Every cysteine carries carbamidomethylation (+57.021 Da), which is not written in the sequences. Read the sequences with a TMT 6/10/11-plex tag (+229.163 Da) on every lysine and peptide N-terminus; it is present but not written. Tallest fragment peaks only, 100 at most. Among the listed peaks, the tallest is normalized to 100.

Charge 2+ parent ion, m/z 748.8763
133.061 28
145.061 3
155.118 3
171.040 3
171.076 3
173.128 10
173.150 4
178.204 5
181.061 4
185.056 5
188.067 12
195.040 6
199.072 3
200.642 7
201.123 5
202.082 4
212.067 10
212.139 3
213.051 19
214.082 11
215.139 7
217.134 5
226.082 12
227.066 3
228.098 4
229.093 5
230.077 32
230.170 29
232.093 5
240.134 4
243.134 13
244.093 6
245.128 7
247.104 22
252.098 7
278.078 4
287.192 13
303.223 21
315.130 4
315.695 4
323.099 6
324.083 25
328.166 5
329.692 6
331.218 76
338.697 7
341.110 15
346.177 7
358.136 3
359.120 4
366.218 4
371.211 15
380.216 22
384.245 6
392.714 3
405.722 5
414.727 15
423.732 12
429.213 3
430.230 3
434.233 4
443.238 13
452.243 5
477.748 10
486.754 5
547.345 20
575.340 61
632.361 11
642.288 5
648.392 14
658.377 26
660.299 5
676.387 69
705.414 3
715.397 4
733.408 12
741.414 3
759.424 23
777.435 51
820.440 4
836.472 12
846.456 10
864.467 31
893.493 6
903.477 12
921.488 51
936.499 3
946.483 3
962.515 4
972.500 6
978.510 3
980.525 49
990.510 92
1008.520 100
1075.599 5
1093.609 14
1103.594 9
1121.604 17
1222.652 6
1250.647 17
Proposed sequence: TPFTTSGSLENN, confident
Chemical formula: C61[13C]4H102N15[15N]O24
Calculated mass: 1495.7357 Da
Matched intensity: 72%
Backbone bonds with an ion: 10 of 11
Organism: Mus musculus
Order taken from the database: P2-F3
Marked peaks: 133.06 (y1), 145.06 (int(SG)), 173.13 (int(SL-CO)), 201.12 (int(SL)), 214.08 (int(SGS-H2O)), 215.14 (int(LE-CO)), 217.13 (int(PF-CO)), 226.08 (int(EN-H2O)), 229.09 (y2-H2O), 230.08 (y2-NH3), 230.17 (intact tag), 232.09 (int(SGS)), 243.13 (int(LE)), 244.09 (int(EN)), 245.13 (int(PF)), 247.10 (y2), 303.22 (a1), 328.17 (int(PFT-H2O)), 331.22 (b1), 346.18 (int(PFT)), 358.14 (y3-H2O), 359.12 (y3-NH3), 547.35 (a3), 575.34 (b3), 648.39 (a4), 658.38 (b4-H2O), 676.39 (b4), 759.42 (b5-H2O), 777.44 (b5), 836.47 (a6), 846.46 (b6-H2O), 864.47 (b6), 893.49 (a7), 903.48 (b7-H2O), 921.49 (b7), 980.53 (a8), 990.51 (b8-H2O), 1008.52 (b8), 1093.61 (a9), 1103.59 (b9-H2O), 1121.60 (b9), 1222.65 (a10), 1250.65 (b10)

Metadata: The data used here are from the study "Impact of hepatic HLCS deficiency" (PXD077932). Source organism: Mus musculus. Digested with trypsin. Fragmentation was carried out by HCD, with Orbitrap Fusion Lumos as the instrument.